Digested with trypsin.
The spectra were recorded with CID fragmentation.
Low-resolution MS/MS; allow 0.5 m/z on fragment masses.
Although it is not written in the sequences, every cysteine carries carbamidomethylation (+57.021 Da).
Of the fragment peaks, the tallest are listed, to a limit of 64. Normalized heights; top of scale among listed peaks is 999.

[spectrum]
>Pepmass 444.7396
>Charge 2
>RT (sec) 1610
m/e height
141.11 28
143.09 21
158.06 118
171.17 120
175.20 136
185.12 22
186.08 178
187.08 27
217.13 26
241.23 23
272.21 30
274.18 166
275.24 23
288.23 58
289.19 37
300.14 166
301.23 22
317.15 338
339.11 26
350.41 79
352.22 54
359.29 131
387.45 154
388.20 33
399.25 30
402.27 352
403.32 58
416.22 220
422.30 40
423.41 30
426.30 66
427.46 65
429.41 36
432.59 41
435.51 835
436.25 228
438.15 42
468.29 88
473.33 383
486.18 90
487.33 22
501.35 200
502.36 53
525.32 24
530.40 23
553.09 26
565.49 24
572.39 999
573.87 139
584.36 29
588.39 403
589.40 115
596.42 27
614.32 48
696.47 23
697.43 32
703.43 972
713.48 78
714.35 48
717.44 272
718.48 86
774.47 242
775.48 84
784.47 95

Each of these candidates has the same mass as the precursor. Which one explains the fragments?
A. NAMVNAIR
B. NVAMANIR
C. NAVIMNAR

(A)
Counting the matched b and y ions gives 14 for A, 9 for B and 7 for C.

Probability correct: 99%
Peak identities: 572.39: y5 | 703.43: y6 | 435.51: precursor-H2O(2+) | 473.33: y4 | 317.15: b3 | 774.47: y7 | 416.22: b4 | 186.08: b2 | 300.14: b3-NH3 | 175.20: y1 | 359.29: y3 | 158.06: a2 or y1-NH3 | 775.48: y7 isotope | 288.23: y2 | 352.22: y6(2+) | 697.43: b7-NH3 | 399.25: b4-NH3 | 584.36: b6-NH3 | 530.40: b5 | 696.47: b7-H2O